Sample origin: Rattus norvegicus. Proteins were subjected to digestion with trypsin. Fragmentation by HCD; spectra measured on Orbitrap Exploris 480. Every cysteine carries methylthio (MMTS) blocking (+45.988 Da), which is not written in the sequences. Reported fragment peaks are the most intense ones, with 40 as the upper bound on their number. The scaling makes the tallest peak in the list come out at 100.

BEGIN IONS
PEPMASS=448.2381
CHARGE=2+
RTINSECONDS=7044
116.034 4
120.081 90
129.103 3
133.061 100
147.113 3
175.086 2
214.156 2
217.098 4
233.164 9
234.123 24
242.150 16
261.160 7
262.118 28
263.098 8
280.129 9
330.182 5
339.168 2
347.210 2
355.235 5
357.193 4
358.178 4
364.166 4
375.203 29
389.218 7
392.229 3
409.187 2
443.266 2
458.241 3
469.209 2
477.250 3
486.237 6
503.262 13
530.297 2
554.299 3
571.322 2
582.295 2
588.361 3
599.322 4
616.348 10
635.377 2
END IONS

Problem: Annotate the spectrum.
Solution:
| m/z | ion |
|---|---|
| 116.034 | y1-NH3 |
| 120.081 | imm. F |
| 133.061 | y1 |
| 214.156 | internal LQ-CO |
| 233.164 | internal FL-CO |
| 234.123 | a2 |
| 242.150 | internal LQ |
| 261.160 | internal FL |
| 262.118 | b2 |
| 280.129 | y2 |
| 347.210 | a3 |
| 355.235 | internal LQL |
| 357.193 | b3-H2O |
| 358.178 | b3-NH3 |
| 375.203 | b3 |
| 389.218 | internal FLQ |
| 486.237 | b4-NH3 |
| 503.262 | b4 |
| 599.322 | b5-NH3 |
| 616.348 | b5 |

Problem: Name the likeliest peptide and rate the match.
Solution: {"NFLQLFN": "high"}

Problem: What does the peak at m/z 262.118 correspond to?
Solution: The signal at m/z 262.118 corresponds to b2, namely the first 2 residues (NF), charge 1+.

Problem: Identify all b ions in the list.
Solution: b2, b3, b4 and b5.